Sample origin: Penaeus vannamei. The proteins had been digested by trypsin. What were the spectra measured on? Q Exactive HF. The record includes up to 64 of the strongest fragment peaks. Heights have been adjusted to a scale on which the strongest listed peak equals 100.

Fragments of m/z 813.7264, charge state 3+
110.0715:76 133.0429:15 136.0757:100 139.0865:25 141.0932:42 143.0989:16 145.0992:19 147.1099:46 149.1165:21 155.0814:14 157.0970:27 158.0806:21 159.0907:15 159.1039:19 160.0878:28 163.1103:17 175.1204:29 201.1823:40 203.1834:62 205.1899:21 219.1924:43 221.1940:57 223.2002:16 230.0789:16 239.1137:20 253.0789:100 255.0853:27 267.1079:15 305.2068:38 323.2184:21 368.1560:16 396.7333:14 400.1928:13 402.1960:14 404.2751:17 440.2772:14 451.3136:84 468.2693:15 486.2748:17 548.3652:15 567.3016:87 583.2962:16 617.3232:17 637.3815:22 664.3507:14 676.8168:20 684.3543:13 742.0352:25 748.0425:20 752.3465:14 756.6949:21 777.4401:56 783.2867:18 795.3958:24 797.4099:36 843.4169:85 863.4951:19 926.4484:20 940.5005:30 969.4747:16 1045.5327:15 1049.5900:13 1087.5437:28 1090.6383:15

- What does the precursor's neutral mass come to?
  2438.157 Da, i.e. (m/z − 1.00728) × 3.

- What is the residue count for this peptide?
  16 residues long.

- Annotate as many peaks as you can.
  451.3136: y1
637.3815: y3
797.4099: y4
926.4484: y5
676.8168: y10^2
567.3016: b2
664.3507: b3
777.4401: b4
940.5005: b5
1087.5437: b6
133.0429: imm. C(cam)
136.0757: imm. Y

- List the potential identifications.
  [iTRAQ8plex]-FDPLYM[Oxidation]PGSNAEC[Carbamidomethyl]GEK[iTRAQ8plex] - probable, 95%

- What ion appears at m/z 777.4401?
  Assignment for m/z 777.4401: b4, i.e. the first 4 residues (FDPL), charge 1+.

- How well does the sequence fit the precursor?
  The m/z calculates to 813.7309, so the error is -5.5 ppm.

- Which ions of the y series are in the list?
  y1, y3, y4, y5 and y10.

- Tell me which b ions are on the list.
  b2, b3, b4, b5 and b6.